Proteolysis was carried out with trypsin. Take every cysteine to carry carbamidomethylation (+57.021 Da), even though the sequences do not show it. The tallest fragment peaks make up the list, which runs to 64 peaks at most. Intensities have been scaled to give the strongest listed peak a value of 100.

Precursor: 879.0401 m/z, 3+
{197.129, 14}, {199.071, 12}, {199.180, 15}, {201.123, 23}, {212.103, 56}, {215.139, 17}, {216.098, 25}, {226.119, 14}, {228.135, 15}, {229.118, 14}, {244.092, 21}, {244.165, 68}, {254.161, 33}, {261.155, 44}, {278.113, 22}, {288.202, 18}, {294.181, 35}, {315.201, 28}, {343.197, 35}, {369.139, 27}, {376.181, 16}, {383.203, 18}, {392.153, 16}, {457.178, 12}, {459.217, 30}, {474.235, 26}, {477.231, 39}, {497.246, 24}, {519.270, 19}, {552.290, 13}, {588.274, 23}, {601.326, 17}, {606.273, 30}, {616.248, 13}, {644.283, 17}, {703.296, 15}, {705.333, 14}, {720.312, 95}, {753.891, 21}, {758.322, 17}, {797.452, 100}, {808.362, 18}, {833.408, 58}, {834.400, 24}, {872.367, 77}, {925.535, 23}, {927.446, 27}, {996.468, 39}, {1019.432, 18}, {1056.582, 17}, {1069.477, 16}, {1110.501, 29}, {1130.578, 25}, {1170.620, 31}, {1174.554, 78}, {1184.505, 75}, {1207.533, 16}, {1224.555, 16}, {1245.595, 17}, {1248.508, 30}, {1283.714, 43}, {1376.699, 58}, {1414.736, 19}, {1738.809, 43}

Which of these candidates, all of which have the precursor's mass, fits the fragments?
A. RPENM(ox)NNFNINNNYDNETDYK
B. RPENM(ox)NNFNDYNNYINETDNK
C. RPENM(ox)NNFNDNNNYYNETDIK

It's B: RPENM(ox)NNFNDYNNYINETDNK. b and y ions matched in the spectrum: 7 for A, 17 for B and 8 for C.

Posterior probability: 99%
Ions assigned:
* 720.312 = y6
* 872.367 = b7
* 1184.505 = b10-CH4SO
* 833.408 = y7
* 261.155 = y2
* 477.231 = y4
* 996.468 = y8
* 254.161 = b2
* 606.273 = y5
* 459.217 = y4-H2O
* 1248.508 = b10
* 1110.501 = y9
* 497.246 = b4
* 588.274 = y5-H2O
* 1019.432 = b8
* 383.203 = b3
* 644.283 = b5
* 758.322 = b6
* 376.181 = y3
* 1069.477 = b9-CH4SO
* 1224.555 = y10
* 1207.533 = y10-NH3
* 392.153 = internal-YNN
* 703.296 = y6-NH3
* 616.248 = b10-NH3(2+)